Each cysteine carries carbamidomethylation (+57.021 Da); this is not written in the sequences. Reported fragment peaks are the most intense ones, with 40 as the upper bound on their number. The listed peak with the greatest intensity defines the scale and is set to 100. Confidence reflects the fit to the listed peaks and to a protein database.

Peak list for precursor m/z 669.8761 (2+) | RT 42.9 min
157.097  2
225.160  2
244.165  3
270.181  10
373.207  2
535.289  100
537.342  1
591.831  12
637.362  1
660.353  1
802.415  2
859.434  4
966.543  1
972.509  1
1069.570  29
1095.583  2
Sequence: GVIPLGGCLVEPK
Confidence: 0.99
Close rivals: n/a
Mods: only the fixed ones
Molecular formula: C60H103N15O17S
Matched intensity: 97%
Interpreted peaks: 157.097 is b2+, 244.165 is y2+, 270.181 is b3+, 373.207 is y3+, 535.289 is y10++, 537.342 is b6+, 591.831 is y11++, 802.415 is y7+, 859.434 is y8+, 966.543 is b10+, 972.509 is y9+, 1069.570 is y10+, 1095.583 is b11+

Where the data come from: Recorded for this sample: run type: standard. Frag. method: HCD. Source: synthetic peptides.